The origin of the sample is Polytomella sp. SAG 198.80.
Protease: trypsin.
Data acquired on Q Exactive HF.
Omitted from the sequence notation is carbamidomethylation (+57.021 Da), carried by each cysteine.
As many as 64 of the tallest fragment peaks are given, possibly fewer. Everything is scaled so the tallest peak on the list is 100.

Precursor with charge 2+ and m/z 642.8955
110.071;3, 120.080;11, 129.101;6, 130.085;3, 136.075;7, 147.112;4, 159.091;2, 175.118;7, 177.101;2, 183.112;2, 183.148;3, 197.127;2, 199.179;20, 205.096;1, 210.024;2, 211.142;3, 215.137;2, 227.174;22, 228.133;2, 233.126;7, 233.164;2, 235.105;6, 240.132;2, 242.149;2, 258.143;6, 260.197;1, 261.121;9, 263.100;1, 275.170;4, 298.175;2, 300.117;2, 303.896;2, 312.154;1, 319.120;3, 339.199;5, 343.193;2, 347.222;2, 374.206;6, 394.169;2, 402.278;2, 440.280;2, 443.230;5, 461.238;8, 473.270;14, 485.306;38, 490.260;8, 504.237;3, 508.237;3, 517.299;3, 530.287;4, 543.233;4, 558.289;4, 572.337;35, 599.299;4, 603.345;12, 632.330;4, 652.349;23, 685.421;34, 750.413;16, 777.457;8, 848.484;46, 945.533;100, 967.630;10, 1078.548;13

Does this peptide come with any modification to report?
No, none.

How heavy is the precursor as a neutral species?
With 1.00728 as the proton mass, (m/z − 1.00728) × 2 = 1283.776 Da.

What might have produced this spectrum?
LILPYISPIQK, 99%

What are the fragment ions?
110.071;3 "n/a", 120.080;11 "n/a", 129.101;6 "y1-18", 130.085;3 "y1-17", 136.075;7 "immonium Y", 147.112;4 "y1", 159.091;2 "n/a", 175.118;7 "n/a", 177.101;2 "n/a", 183.112;2 "n/a", 183.148;3 "internal LP-28", 197.127;2 "n/a", 199.179;20 "a2", 205.096;1 "n/a", 210.024;2 "n/a", 211.142;3 "internal LP", 215.137;2 "n/a", 227.174;22 "b2", 228.133;2 "n/a", 233.126;7 "internal PY-28", 233.164;2 "n/a", 235.105;6 "n/a", 240.132;2 "n/a", 242.149;2 "internal IQ", 258.143;6 "y2-17", 260.197;1 "n/a", 261.121;9 "internal PY", 263.100;1 "n/a", 275.170;4 "y2", 298.175;2 "internal ISP", 300.117;2 "n/a", 303.896;2 "n/a", 312.154;1 "n/a", 319.120;3 "n/a", 339.199;5 "internal PIQ", 343.193;2 "n/a", 347.222;2 "n/a", 374.206;6 "internal LPY", 394.169;2 "n/a", 402.278;2 "n/a", 440.280;2 "n/a", 443.230;5 "n/a", 461.238;8 "internal PYIS", 473.270;14 "y8(2+)", 485.306;38 "y4", 490.260;8 "n/a", 504.237;3 "n/a", 508.237;3 "n/a", 517.299;3 "n/a", 530.287;4 "n/a", 543.233;4 "n/a", 558.289;4 "internal PYISP", 572.337;35 "y5", 599.299;4 "n/a", 603.345;12 "n/a", 632.330;4 "n/a", 652.349;23 "n/a", 685.421;34 "y6", 750.413;16 "n/a", 777.457;8 "n/a", 848.484;46 "y7", 945.533;100 "y8", 967.630;10 "n/a", 1078.548;13 "n/a"

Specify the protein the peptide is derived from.
Uncharacterized protein (PPAR00522_LOCUS5268, A0A7S0UUQ6, Polytomella parva), residues 136 to 146.